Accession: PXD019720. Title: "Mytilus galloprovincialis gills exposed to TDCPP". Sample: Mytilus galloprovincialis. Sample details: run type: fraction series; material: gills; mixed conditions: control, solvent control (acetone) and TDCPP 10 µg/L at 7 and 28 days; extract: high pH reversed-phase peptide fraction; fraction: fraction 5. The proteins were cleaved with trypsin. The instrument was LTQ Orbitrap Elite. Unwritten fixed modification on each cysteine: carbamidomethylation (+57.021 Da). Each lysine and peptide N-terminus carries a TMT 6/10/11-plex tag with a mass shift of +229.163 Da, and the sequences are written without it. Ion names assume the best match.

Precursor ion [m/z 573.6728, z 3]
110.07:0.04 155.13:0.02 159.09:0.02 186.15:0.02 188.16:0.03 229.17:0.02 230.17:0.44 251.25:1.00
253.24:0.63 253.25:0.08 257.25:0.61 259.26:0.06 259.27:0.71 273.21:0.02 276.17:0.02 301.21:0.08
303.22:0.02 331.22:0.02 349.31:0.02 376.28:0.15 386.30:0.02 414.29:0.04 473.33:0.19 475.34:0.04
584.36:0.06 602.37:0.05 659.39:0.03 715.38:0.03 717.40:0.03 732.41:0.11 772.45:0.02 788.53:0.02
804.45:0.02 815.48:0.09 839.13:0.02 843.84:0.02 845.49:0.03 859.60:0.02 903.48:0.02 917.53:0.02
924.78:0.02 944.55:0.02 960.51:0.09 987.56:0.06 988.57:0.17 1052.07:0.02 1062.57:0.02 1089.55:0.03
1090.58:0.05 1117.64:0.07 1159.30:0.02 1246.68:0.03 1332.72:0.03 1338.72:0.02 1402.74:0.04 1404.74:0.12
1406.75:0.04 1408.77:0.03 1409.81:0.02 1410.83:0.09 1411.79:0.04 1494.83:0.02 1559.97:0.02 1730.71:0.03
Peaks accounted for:
- 230.17: cleaved tag
- 473.33: y2
- 376.28: y1
- 1117.64: b5
- 584.36: y3-H2O
- 602.37: y3
- 717.40: y4
- 1246.68: b6
- 159.09: immonium W
- 788.53: a3
- 903.48: y5
Peptide call: KQTWDEPK
Estimated confidence: 90%
Chemical formula: C70[13C]12H130N15[15N]3O21
Theoretical neutral mass: 1717.9972 Da
Matched intensity: 18%
Protein: Intraflagellar transport protein 172 (MGAL_10B023766, A0A8B6CL25)
Position in protein: 272-279
Organism: Mytilus galloprovincialis